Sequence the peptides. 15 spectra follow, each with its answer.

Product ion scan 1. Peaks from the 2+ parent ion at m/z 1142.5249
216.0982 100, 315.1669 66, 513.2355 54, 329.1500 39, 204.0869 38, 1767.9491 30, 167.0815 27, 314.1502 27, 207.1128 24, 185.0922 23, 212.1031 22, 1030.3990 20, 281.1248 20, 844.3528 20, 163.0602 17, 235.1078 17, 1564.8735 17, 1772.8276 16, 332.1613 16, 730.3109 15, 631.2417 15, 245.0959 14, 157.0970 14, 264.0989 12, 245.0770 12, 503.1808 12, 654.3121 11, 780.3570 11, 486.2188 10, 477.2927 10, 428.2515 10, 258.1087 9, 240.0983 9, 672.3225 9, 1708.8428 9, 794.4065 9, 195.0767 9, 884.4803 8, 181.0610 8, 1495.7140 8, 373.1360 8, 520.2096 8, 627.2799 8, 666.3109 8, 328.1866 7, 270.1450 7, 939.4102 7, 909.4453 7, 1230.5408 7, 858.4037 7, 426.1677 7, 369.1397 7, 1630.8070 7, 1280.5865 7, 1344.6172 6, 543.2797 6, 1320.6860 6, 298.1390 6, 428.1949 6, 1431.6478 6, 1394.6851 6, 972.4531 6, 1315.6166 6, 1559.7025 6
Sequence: SQVLDEQKPM[Oxidation]EEQVNPSFY
Confidence: highly likely, 90%
Precursor error: -0.6 ppm
Protein: Glutamate dehydrogenase (gdh-1, Q23621)
Protein positions: 26-44
Termini: one end was not made by the enzyme
Identified fragments:
  216.10 b2
  298.14 b3-NH3
  314.15 int PSF-H2O
  315.17 b3
  328.19 int VLD
  329.15 y2
  332.16 int PSF
  373.14 int DEQ
  428.25 b4
  486.22 int LDEQ
  503.18 int PM[Oxidation]EE
  513.24 y4
  543.28 b5
  627.28 y5
  631.24 int PM[Oxidation]EEQ
  654.31 b6-H2O
  672.32 b6
  730.31 int PM[Oxidation]EEQV

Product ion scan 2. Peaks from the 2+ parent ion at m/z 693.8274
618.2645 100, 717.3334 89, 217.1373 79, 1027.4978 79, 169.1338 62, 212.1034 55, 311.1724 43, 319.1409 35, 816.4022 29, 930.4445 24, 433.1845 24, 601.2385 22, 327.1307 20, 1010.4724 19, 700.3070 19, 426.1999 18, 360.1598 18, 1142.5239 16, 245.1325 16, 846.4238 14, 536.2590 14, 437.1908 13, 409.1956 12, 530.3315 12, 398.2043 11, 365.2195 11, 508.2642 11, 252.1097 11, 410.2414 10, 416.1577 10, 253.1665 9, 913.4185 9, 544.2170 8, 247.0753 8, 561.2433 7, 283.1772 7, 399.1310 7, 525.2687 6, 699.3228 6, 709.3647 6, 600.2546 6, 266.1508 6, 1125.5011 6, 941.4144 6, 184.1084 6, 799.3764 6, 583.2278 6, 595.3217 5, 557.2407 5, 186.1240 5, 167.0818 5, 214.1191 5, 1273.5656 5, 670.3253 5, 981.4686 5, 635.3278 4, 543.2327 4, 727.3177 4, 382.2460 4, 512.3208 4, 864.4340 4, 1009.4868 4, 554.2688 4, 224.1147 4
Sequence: IMDPNVVGQNHY
Confidence: almost certain, 99%
Precursor error: +0.3 ppm
Protein: ATP synthase subunit beta, mitochondrial (atp-2, P46561)
Protein positions: 416-427
Termini: one end was not made by the enzyme
Identified fragments:
  184.11 int PN-CO
  186.12 int NV-CO
  212.10 int PN
  214.12 int NV
  217.14 a2
  224.11 int NH-CO
  245.13 b2
  247.08 int MD
  252.11 int NH
  311.17 int PNV
  319.14 y2
  327.13 int DPN
  360.16 b3
  410.24 int PNVV
  416.16 y3-NH3
  426.20 int DPNV
  433.18 y3
  437.19 int GQNH
  543.23 y4-H2O
  544.22 y4-NH3
  561.24 y4
  595.32 int PNVVGQ
  601.24 y5-NH3
  618.26 y5
  670.33 b6
  700.31 y6-NH3
  717.33 y6
  799.38 y7-NH3
  816.40 y7
  913.42 y8-NH3
  930.44 y8
  1010.47 y9-NH3
  1027.50 y9
  1125.50 y10-NH3
  1142.52 y10
  1273.57 y11

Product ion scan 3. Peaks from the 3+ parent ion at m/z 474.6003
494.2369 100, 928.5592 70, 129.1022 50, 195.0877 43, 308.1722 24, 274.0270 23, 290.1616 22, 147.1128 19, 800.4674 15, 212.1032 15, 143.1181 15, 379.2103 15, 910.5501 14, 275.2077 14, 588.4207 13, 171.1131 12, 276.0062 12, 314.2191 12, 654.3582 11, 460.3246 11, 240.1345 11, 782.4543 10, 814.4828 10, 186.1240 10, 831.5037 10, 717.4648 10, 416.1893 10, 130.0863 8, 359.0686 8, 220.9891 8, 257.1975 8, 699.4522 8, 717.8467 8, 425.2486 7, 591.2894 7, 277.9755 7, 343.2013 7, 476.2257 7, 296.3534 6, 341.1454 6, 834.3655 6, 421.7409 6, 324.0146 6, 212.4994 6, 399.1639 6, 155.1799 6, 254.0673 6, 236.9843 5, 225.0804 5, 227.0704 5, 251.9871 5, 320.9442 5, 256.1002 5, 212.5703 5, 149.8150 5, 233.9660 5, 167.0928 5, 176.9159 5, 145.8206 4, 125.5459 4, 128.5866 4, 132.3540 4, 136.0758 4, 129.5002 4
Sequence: HGIADPNEKGKKK
Confidence: almost certain, 99%
Precursor error: +0.3 ppm
Protein: Elongation factor G, mitochondrial (gfm-1, Q9XV52)
Protein positions: 736-748
Termini: one end was not made by the enzyme
Identified fragments:
  129.10 y1-H2O
  130.09 y1-NH3
  143.12 int GI-CO
  147.11 y1
  167.09 a2
  171.11 int GI
  186.12 int KG
  195.09 b2
  212.10 int PN
  257.20 y2-H2O
  275.21 y2
  290.16 b3-H2O
  308.17 b3
  314.22 int KGK
  341.15 int PNE
  379.21 b4
  460.32 y4
  476.23 b5-H2O
  494.24 b5
  588.42 y5
  591.29 b6
  654.36 int PNEKGK
  699.45 y6-H2O
  717.46 y6
  814.48 y7-NH3
  831.50 y7
  910.55 y8-H2O
  928.56 y8

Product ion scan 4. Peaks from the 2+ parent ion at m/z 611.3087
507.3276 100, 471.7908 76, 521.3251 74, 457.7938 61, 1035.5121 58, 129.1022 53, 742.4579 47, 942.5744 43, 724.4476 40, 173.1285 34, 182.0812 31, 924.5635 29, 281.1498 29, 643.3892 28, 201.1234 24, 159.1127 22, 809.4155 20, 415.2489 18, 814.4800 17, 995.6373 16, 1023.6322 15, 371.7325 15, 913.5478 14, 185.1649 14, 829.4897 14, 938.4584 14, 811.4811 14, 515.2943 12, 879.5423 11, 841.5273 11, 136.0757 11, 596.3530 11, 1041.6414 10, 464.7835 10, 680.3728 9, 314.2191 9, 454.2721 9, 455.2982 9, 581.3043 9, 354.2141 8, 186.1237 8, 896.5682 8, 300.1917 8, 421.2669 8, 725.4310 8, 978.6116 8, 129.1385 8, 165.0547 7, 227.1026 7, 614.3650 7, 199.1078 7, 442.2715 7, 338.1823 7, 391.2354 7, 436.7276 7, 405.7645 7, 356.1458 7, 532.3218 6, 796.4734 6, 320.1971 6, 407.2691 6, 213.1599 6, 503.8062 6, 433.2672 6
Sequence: SVPEEVKDRY
Confidence: highly likely, 90%
Precursor error: -0.7 ppm
Protein: Sodium/potassium-transporting ATPase subunit beta-1 (nkb-1, Q93235)
Protein positions: 210-219
Termini: one end was not made by the enzyme
Identified fragments:
  136.08 imm Y
  159.11 a2
  182.08 y1
  338.18 y2
  581.30 y4
  680.37 y5
  809.42 y6
  938.46 y7
  1035.51 y8

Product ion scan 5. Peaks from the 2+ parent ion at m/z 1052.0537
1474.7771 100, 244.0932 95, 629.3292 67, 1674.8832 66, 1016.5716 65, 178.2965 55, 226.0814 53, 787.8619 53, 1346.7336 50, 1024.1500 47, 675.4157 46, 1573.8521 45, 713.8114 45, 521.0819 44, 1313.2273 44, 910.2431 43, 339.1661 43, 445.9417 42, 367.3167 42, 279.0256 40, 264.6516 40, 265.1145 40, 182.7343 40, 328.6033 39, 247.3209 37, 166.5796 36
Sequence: ENLATVEETVVRDKAVESL selected as M+1
Confidence: highly likely, 90%
Protein: Probable serine/threonine-protein phosphatase PP2A regulatory subunit (paa-1, Q09543)
Protein positions: 96-114
Identified fragments:
  226.08 b2-H2O
  244.09 b2
  339.17 b3-H2O
  1016.57 y9
  1474.78 y13
  1573.85 y14
  1674.88 y15

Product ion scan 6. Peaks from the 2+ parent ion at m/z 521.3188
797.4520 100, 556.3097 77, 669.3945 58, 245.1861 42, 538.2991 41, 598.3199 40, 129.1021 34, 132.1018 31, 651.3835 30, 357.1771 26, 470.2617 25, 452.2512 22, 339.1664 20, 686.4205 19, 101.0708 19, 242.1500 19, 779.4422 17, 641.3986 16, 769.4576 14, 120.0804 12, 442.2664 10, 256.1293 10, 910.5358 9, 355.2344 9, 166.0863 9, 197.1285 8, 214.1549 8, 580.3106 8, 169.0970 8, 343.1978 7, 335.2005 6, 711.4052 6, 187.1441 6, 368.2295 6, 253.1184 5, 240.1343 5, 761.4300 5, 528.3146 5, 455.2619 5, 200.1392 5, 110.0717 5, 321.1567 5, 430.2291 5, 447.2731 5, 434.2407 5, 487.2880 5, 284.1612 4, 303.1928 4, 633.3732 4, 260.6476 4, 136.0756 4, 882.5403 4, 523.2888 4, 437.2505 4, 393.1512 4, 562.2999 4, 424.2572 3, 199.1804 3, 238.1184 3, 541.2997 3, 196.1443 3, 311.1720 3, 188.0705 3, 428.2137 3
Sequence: KAPASTIQIL
Confidence: almost certain, 99%
Precursor error: +0.0 ppm
Protein: Nop domain-containing protein (nol-58, O45012)
Protein positions: 308-317
Termini: one end was not made by the enzyme
Identified fragments:
  101.07 imm Q
  132.10 y1
  169.10 int AP
  200.14 b2
  214.15 int IQ-CO
  238.12 int PAS-H2O
  240.13 int APA
  242.15 int IQ
  245.19 y2
  256.13 int PAS
  335.20 b7²⁺
  343.20 int TIQ
  355.23 y3-H2O
  357.18 int PAST
  368.23 b4
  430.23 int STIQ
  437.25 b5-H2O
  455.26 b5
  470.26 int PASTI
  528.31 a6
  538.30 b6-H2O
  556.31 b6
  598.32 int PASTIQ
  641.40 a7
  651.38 b7-H2O
  669.39 b7
  769.46 a8
  779.44 b8-H2O
  797.45 b8
  882.54 a9
  910.54 b9

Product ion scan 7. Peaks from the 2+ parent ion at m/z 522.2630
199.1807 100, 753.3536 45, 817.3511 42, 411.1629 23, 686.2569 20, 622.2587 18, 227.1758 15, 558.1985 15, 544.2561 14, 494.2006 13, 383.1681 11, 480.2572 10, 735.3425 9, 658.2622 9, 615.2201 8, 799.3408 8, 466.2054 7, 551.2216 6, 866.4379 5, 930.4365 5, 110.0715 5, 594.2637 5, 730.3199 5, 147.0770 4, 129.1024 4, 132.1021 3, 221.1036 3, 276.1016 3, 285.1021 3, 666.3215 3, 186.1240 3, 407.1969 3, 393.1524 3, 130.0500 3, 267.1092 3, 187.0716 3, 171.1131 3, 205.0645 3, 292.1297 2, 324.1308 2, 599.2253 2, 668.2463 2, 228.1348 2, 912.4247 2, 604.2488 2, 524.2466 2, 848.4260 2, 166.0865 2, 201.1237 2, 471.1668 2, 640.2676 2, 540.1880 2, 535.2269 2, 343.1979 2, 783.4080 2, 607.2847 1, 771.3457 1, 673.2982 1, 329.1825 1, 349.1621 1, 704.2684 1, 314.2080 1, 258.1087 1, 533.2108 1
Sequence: LISGEHM[Oxidation]GAL
Confidence: almost certain, 99%
Precursor error: -0.3 ppm
Protein: Isovaleryl-CoA dehydrogenase, mitochondrial (ivd-1, G5EEH6)
Protein positions: 150-159
Termini: one end was not made by the enzyme
Identified fragments:
  110.07 imm H
  132.10 y1
  187.07 int GE
  199.18 a2
  201.12 int IS
  205.06 int M[Oxidation]G
  227.18 b2
  267.11 int EH
  276.10 int M[Oxidation]GA
  285.10 int HM[Oxidation]
  314.21 b3
  324.13 int GEH
  343.20 y4-CH4SO
  407.20 y4
  411.16 int SGEH
  471.17 int GEHM[Oxidation]
  480.26 y5-CH4SO
  544.26 y5
  666.32 y7-CH4SO
  673.30 y6
  730.32 y7
  753.35 y8-CH4SO
  799.34 y8-H2O
  817.35 y8
  848.43 b9-CH4SO
  866.44 y9-CH4SO
  912.42 b9
  930.44 y9

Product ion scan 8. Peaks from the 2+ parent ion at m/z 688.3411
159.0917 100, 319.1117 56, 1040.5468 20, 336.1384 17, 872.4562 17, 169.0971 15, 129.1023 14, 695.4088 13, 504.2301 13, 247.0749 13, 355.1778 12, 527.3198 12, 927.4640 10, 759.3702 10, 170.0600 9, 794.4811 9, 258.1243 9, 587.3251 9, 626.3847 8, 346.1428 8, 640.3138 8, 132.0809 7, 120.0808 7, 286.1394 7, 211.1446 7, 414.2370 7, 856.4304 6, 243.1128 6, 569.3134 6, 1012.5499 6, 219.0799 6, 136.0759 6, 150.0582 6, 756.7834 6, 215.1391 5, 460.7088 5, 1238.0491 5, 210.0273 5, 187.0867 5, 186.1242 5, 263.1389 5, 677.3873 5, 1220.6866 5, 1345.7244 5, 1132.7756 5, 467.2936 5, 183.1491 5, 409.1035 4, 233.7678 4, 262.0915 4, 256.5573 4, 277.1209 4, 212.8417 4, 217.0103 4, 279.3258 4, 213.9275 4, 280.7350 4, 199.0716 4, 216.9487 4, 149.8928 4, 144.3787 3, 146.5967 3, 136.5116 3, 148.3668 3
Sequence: MDVKLGDLPAWM
Confidence: almost certain, 99%
Precursor error: +0.0 ppm
Protein: Putative ATP synthase subunit f, mitochondrial (R53.4, Q22021)
Protein positions: 75-86
Termini: one end was not made by the enzyme
Identified fragments:
  150.06 y1
  159.09 imm W
  219.08 a2
  247.07 b2
  286.14 int LGD
  336.14 y2
  346.14 b3
  355.18 int PAW
  414.24 int KLGD
  504.23 y4
  569.31 b5-H2O
  587.33 b5
  759.37 b7
  872.46 b8
  1012.55 a10
  1040.55 b10

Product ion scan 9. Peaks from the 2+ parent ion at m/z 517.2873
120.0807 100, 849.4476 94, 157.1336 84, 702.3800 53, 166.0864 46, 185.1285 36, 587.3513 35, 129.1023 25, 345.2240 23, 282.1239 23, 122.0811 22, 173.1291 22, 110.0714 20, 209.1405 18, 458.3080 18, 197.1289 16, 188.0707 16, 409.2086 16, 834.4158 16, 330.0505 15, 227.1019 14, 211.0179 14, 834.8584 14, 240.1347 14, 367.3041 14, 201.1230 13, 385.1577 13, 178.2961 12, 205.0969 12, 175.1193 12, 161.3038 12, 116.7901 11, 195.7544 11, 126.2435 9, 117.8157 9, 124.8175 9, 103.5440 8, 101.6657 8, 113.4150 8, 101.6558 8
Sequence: ALFDEIGIR
Confidence: almost certain, 99%
Precursor error: -0.3 ppm
Protein: UDP-glucuronosyltransferase (ugt-16, G5EGK7)
Protein positions: 155-163
Termini: one end was not made by the enzyme
Identified fragments:
  120.08 imm F
  157.13 a2
  175.12 y1
  185.13 b2
  345.22 y3
  458.31 y4
  587.35 y5
  702.38 y6
  849.45 y7

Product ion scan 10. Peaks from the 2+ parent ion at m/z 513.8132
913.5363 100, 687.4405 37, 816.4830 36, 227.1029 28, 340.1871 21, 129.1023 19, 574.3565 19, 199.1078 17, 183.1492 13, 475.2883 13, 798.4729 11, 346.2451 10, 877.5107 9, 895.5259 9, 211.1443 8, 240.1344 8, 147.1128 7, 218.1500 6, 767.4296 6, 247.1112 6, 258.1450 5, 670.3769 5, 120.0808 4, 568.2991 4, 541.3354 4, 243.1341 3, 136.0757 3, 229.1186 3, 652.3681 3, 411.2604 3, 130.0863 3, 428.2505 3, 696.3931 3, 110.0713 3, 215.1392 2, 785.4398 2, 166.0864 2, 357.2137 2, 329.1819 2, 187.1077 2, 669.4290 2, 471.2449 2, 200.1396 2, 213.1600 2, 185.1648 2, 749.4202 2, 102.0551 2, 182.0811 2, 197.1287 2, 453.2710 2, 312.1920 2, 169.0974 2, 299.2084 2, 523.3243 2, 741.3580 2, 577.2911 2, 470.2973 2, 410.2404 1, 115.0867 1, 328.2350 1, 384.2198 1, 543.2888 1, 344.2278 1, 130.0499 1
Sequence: LPELVEKAK
Confidence: almost certain, 99%
Precursor error: -0.2 ppm
Protein: Probable methylmalonate-semialdehyde/malonate-semialdehyde dehydrogenase [acylating], mitochondrial (alh-8, P52713)
Protein positions: 323-331
Termini: one end was not made by the enzyme
Identified fragments:
  102.06 imm E
  129.10 y1-H2O
  130.09 y1-NH3
  147.11 y1
  183.15 a2
  185.16 int LV-CO
  199.11 int PE-CO
  200.14 y2-H2O
  211.14 b2
  213.16 int LV
  215.14 int EL-CO
  218.15 y2
  227.10 int PE
  229.12 int VE
  240.13 int EK-H2O
  243.13 int EL
  258.15 int EK
  312.19 a3
  328.24 y3-H2O
  329.18 int EKA
  340.19 b3
  344.23 y6²⁺
  346.25 y3
  357.21 int VEK
  428.25 int VEKA
  453.27 b4
  470.30 int LVEK
  471.24 int ELVE
  475.29 y4
  568.30 int PELVE
  574.36 y5
  669.43 y6-H2O
  687.44 y6
  696.39 int PELVEK
  798.47 y7-H2O
  816.48 y7
  895.53 y8-H2O
  913.54 y8

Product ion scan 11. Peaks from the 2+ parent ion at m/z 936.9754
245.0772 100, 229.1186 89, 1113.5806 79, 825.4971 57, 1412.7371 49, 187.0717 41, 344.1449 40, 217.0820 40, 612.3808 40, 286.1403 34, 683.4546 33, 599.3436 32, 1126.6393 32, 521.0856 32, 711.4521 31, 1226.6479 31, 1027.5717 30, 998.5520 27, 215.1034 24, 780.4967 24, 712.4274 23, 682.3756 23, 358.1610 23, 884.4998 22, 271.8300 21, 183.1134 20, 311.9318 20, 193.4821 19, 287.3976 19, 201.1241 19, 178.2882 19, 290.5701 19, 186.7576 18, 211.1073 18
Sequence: IKIEDITANDLGEVDEV
Confidence: highly likely, 90%
Precursor error: -0.1 ppm
Termini: one end was not made by the enzyme
Identified fragments:
  229.12 y2-H2O
  286.14 int DLG
  344.14 y3-H2O
  358.16 int IED
  599.34 b5
  712.43 b6
  884.50 b8
  998.55 b9
  1113.58 b10
  1226.65 b11
  1412.74 b13

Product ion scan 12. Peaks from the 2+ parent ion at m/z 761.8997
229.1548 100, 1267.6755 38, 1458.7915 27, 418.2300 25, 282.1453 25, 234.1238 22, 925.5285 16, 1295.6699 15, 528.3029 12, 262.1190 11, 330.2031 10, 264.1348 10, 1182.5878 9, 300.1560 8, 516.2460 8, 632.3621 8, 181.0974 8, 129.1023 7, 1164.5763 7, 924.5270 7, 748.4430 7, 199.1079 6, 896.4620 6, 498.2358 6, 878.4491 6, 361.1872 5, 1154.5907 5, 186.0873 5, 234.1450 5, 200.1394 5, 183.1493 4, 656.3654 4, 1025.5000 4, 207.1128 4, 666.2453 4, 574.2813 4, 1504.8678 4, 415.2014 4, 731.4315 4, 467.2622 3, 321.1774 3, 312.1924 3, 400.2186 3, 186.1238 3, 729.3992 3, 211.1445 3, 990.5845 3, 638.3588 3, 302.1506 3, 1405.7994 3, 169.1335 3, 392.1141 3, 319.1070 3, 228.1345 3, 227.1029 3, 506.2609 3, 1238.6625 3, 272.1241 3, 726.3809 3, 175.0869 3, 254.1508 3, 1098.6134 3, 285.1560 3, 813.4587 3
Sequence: NFVNGM[Oxidation]LVTLPSSK
Confidence: almost certain, 99%
Precursor error: -0.8 ppm
Termini: one end was not made by the enzyme
Identified fragments:
  129.10 y1-H2O
  234.12 a2
  234.15 y2
  262.12 b2
  321.18 y3
  361.19 b3
  400.22 y4-H2O
  418.23 y4
  632.36 y6
  731.43 y7
  1098.61 y11-CH4SO

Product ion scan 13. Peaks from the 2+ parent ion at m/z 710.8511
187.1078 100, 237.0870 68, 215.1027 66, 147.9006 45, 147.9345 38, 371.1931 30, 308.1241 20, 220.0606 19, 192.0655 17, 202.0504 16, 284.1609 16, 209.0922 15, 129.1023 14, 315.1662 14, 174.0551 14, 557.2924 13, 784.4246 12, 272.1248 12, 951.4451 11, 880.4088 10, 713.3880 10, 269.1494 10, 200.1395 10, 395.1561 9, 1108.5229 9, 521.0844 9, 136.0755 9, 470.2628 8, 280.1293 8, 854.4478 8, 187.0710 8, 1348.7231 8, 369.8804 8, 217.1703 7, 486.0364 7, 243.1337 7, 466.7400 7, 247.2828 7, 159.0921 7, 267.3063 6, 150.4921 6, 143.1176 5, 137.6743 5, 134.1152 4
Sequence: DVVGVAKDLESAW[Dioxidation]
Confidence: highly likely, 90%
Precursor error: -0.4 ppm
Protein: Guanyl-specific ribonuclease pgl-1 (pgl-1, Q9TZQ3)
Protein positions: 330-342
Identified fragments:
  159.09 imm W
  187.11 a2
  200.14 int AK
  215.10 b2
  237.09 y1
  243.13 int LE
  308.12 y2
  315.17 int AKD
  371.19 b4
  395.16 y3
  470.26 b5
  557.29 b11²⁺
  784.42 b8
  880.41 y7
  951.45 y8

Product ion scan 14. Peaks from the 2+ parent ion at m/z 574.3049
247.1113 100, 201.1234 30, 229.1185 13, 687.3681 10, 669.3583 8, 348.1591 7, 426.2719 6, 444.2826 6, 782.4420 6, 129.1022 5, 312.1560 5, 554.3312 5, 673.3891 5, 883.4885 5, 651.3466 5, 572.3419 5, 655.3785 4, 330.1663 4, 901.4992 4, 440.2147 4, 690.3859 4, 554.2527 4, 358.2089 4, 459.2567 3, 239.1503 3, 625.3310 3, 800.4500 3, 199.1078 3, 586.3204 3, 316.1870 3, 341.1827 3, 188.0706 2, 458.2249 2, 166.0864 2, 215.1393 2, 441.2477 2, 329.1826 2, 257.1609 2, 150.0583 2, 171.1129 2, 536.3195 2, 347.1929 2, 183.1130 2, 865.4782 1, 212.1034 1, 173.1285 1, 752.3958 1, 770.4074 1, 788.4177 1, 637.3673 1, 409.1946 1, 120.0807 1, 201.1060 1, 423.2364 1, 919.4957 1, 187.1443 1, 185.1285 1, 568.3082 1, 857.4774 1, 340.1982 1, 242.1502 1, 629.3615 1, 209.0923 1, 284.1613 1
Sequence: DLTQKTITPM
Confidence: almost certain, 99%
Precursor error: -0.2 ppm
Protein: Large ribosomal subunit protein uL3 (rpl-3, P50880)
Protein positions: 305-314
Termini: one end was not made by the enzyme
Identified fragments:
  150.06 y1
  171.11 int TP-CO
  187.14 int LT-CO
  199.11 int TP
  201.12 a2
  215.14 int LT
  229.12 b2
  247.11 y2
  257.16 int QK
  312.16 b3-H2O
  316.19 int TIT
  330.17 b3
  340.20 int TQK-H2O
  348.16 y3
  358.21 int TQK
  440.21 b4-H2O
  444.28 int KTIT
  458.22 b4
  459.26 int TQKT
  568.31 b5-H2O
  586.32 b5
  669.36 b6-H2O
  687.37 b6
  690.39 y6
  782.44 b7-H2O
  800.45 b7
  883.49 b8-H2O
  901.50 b8
  919.50 y8

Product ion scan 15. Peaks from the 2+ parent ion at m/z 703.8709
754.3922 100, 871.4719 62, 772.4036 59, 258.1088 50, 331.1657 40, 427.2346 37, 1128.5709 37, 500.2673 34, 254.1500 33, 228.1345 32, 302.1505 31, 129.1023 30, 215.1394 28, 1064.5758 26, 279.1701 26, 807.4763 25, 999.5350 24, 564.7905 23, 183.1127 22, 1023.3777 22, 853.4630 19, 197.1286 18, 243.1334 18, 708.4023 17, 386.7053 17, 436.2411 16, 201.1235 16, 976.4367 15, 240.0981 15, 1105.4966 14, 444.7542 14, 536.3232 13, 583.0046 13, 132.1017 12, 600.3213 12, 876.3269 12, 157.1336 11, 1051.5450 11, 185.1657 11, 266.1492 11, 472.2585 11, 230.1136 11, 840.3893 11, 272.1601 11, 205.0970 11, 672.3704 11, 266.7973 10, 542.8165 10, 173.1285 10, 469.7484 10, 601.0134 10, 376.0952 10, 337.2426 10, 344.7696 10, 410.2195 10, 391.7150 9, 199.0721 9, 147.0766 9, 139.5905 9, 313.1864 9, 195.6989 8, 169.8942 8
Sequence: M[Oxidation]PKVQATVQEIF
Confidence: almost certain, 99%
Precursor error: -0.2 ppm
Protein: Heat shock protein hsp-6 (hsp-6, P11141)
Protein positions: 371-382
Termini: one end was not made by the enzyme
Identified fragments:
  254.15 int ATV-H2O
  272.16 int ATV
  279.17 y2
  386.71 b7²⁺
  427.23 b8-H2O²⁺
  436.24 b8²⁺
  472.26 b4
  500.27 b9²⁺
  536.32 b5-CH4SO
  564.79 b10²⁺
  600.32 b5
  708.40 b7-CH4SO
  754.39 b7-H2O
  772.40 b7
  807.48 b8-CH4SO
  853.46 b8-H2O
  871.47 b8
  999.54 b9
  1064.58 b10-CH4SO
  1128.57 b10

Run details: Material from Caenorhabditis elegans was analysed. The digesting enzyme was chymotrypsin.